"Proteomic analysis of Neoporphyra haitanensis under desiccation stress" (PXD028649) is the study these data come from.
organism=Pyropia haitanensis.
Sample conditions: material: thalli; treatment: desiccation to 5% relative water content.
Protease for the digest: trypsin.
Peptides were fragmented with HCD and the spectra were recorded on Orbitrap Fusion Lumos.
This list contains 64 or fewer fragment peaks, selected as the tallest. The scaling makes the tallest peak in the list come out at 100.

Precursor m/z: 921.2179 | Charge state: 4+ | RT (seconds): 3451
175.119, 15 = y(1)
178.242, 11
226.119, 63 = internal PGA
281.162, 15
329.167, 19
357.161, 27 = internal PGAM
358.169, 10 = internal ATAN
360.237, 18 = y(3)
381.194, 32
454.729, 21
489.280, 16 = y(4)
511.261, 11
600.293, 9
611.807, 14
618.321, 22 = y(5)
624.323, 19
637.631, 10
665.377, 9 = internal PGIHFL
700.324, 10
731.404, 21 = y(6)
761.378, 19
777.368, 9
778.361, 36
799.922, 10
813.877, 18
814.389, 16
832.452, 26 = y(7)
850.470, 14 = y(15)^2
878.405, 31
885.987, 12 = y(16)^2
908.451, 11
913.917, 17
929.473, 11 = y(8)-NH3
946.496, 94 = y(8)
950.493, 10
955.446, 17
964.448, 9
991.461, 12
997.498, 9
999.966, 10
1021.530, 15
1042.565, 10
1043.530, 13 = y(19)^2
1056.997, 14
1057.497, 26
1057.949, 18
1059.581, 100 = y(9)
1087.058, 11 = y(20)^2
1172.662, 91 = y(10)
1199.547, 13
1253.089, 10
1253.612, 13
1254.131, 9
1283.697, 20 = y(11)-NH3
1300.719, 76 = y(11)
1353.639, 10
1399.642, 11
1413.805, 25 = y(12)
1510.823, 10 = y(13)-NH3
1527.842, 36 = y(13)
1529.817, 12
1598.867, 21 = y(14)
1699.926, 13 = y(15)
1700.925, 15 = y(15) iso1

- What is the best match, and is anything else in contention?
  1. GVPGAMPGIHFLSGGMSDAEATANLQLLNTLEEGKR [0.99]

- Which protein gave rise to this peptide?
  Uncharacterized protein (I4F81_005438, A0ACC3BYT9, Pyropia yezoensis), residues 311 to 346.

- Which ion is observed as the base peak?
  Assignment for m/z 1059.581: y(9), i.e. the last 9 residues (LNTLEEGKR), charge 1+.